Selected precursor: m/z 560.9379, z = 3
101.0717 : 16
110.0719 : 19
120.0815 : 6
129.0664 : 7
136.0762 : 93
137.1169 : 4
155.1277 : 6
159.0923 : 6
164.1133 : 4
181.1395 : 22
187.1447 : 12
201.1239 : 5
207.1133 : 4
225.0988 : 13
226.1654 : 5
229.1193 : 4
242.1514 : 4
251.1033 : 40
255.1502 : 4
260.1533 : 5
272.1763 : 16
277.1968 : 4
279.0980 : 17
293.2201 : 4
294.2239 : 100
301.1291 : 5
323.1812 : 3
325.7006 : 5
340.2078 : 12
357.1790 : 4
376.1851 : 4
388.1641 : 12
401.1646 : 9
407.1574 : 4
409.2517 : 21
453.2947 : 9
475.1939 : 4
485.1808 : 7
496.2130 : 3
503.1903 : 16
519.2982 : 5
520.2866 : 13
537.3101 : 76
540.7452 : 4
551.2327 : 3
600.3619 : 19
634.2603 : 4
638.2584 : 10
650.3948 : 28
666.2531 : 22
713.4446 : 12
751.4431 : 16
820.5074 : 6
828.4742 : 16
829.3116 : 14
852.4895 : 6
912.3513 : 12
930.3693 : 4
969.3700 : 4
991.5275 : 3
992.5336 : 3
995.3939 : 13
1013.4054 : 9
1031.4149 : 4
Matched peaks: 181.1395 = y1 +R[Label:13C(6)], 294.2239 = y2 +L, 409.2517 = y3 +D, 537.3101 = y4 +Q, 650.3948 = y5 +I, 325.7006 = y5++, 751.4431 = y6 +T, 852.4895 = y7 +T, 279.0980 = b2 +DY, 503.1903 = b4 +SH, 666.2531 = b5 +Y, 829.3116 = b6 +Y, 930.3693 = b7 +T, 1031.4149 = b8 +T, 164.1133 = y1-NH3, 277.1968 = y2-NH3, 519.2982 = y4-H2O, 520.2866 = y4-NH3, 260.1533 = y4-H2O++, 485.1808 = b4-H2O, 912.3513 = b7-H2O, 1013.4054 = b8-H2O, 251.1033 = a2, 475.1939 = a4, 638.2584 = a5, 201.1239 = internal DL-CO, 225.0988 = internal SH, 229.1193 = internal DL, 242.1514 = internal IQ, 301.1291 = internal HY, 357.1790 = internal IQD, 388.1641 = internal YSH, 101.0717 = imm(Q), 110.0719 = imm(H), 136.0762 = imm(Y)
Leading candidate: DYSHYYTTIQDLR[Label:13C(6)]
Probability: 99%
Precursor mass error: +1.9 ppm | Explained intensity: 76% | Bond coverage: 10 of 12 | Protein match: Keratin, type I cytoskeletal 19 (KRT19, P08727) | Protein positions: 126-138 | Protein's organism: Homo sapiens | Observed mass: 1679.792 Da

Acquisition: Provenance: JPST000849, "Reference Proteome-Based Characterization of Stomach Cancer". Sample organism: Homo sapiens. The sample: strain: SNU-16; material: cells; health: stomach cancer; fraction: fraction 6. Enzyme used for proteolysis: trypsin. MS/MS on Q Exactive, fragmentation by HCD.